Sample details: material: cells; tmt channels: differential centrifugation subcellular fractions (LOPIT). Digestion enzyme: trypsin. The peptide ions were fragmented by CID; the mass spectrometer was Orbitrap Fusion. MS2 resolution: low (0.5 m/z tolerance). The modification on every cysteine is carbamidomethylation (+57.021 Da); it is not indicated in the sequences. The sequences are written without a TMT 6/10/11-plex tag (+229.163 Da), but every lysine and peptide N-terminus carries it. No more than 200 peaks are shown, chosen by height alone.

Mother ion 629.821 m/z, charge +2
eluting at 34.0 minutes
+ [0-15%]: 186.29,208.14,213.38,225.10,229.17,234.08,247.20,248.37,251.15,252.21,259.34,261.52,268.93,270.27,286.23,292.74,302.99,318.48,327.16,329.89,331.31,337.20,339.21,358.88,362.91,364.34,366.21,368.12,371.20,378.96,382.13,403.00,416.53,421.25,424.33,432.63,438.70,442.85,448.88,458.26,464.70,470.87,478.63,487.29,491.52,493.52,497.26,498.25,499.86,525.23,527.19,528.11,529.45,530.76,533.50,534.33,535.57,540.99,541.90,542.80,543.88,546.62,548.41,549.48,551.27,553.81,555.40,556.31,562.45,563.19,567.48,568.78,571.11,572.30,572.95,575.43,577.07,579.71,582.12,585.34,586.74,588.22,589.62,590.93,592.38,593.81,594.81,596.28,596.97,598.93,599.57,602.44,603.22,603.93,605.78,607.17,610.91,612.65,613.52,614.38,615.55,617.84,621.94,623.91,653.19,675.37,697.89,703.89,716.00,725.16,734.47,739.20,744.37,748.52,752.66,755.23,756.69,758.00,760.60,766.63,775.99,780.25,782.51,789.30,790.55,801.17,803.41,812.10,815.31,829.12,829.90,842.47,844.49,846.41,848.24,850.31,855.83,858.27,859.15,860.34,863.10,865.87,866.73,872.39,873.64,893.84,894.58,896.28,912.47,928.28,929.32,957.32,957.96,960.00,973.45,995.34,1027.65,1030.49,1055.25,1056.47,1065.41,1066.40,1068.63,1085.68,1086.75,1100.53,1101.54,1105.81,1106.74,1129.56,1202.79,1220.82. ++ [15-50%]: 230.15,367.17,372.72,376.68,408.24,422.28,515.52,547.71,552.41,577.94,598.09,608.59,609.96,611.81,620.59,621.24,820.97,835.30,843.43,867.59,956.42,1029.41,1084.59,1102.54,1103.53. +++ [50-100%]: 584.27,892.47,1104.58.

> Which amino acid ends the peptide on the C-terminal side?
Arginine, symbol R.

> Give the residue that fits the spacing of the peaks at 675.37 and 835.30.
A residue mass of 160.03, that of cysteine (C) with carbamidomethylation, matches the observed gap of 159.93.

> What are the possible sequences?
HGCCVLQR (secure, 99%)

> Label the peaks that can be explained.
339.21 [a1] | 367.17 [b1] | 368.12 [b1 13C] | 372.72 [b4^2] | 422.28 [b5^2] | 424.33 [b2] | 515.52 [y4] | 542.80 [b7^2] | 556.31 [a3] | 584.27 [b3] | 585.34 [b3 13C] | 621.24 [p-H2O^2] | 675.37 [y5] | 744.37 [b4] | 835.30 [y6] | 843.43 [b5] | 844.49 [b5 13C] | 892.47 [y7] | 956.42 [b6] | 957.32 [b6 13C] | 1084.59 [b7] | 1085.68 [b7 13C]

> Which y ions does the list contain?
y4, y5, y6 and y7.

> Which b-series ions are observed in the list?
b1, b2, b3, b4, b5, b6 and b7.